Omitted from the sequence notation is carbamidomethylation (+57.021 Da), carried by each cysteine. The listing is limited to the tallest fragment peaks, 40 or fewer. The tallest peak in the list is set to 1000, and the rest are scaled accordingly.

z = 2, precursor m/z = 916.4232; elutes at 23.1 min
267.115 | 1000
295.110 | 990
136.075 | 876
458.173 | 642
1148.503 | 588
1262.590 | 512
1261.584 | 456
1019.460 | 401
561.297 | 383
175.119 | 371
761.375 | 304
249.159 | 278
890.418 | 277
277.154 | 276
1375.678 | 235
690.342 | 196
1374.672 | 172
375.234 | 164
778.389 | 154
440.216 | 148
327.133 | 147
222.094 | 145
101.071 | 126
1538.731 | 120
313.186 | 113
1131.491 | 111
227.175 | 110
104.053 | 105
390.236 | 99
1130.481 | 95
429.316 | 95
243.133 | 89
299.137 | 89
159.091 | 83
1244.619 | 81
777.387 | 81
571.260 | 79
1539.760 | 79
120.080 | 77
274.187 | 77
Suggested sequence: MYYLLEEEAEGETVR, near certain, 99%
Modified residues: none; Formula: C80H122N18O29S; Monoisotopic mass: 1830.8346 Da; Error: -1.5 ppm; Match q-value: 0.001; Protein match: NACHT, LRR and PYD domains-containing protein 3 (Nlrp3, Q8R4B8); Location: 528-542; Species: Mus musculus; Observed mass: 1830.832 Da; Peptide ends: one end was not made by the enzyme; Order not shown by the fragments: M1-Y2, G11-E12
Peaks accounted for: M immonium = 104.053, Y immonium = 136.075, y1 = 175.119, int LL = 227.175, int LE = 243.133, int YL-CO = 249.159, a2 = 267.115, y2 = 274.187, int YL = 277.154, b2 = 295.110, int YY-CO = 299.137, int YY = 327.133, y3 = 375.234, int YLL = 390.236, int YYL = 440.216, b3 = 458.173, y5 = 561.297, b4 = 571.260, y6 = 690.342, y7 = 761.375, y8 = 890.418, y9 = 1019.460, y10 = 1148.503, y11 = 1261.584, y11 13C = 1262.590, y12 = 1374.672, y12 13C = 1375.678

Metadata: In terms of species, the sample is from Mus musculus. Enzyme used for proteolysis: trypsin. Acquired on Q Exactive HF with HCD.